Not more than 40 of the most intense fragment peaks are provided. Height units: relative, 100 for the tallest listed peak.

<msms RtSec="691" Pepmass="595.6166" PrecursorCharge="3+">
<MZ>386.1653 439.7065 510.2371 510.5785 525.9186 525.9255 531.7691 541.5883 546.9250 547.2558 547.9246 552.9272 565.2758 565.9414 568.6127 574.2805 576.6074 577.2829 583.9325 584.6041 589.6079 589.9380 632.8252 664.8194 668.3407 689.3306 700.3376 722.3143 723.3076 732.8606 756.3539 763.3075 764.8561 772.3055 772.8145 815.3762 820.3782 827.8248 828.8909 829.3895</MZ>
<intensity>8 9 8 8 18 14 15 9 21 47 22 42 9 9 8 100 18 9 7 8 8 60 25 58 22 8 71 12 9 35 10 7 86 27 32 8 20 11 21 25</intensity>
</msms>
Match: GAQEAHEAIRPTDM[+15.9949]SR
Est. probability: 0.90
PTMs: oxidation on M14
Monoisotopic mass: 1783.8271 Da
Precursor mass error: +0.5 ppm
Explained intensity: 69%
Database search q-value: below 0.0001
Neutral mass: 1783.828 Da
Order not fixed by the main ion series: H6-E7, A8-I9, P11-R16
Annotated peaks:
| m/z | ion |
|---|---|
| 574.2805 | prec-CH4SO+++ |
| 764.8561 | y(13)++ |
| 700.3376 | y(12)++ |
| 589.9380 | prec-NH3+++ |
| 664.8194 | y(11)++ |
| 552.9272 | y(14)+++ |
| 732.8606 | y(13)-CH4SO++ |
| 829.3895 | y(14)++ isotope |
| 632.8252 | y(11)-CH4SO++ |
| 668.3407 | y(12)-CH4SO++ |
| 828.8909 | y(14)++ |
| 820.3782 | y(14)-NH3++ |
| 576.6074 | y(15)+++ |
| 531.7691 | y(9)++ |
| 722.3143 | y(6)+ |
| 756.3539 | y(13)-NH3++ |
| 439.7065 | y(7)++ |
| 723.3076 | b(7)+ |
| 386.1653 | b(4)+ |
| 589.6079 | prec-H2O+++ |

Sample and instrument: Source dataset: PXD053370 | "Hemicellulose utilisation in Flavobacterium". The sample originates from Flavobacterium sp. F52. The sample: strain: DSM2064 (UW101); material: whole cells; medium: minimal A medium with glucose. The proteins had been digested by trypsin. MS/MS acquired on Orbitrap Fusion.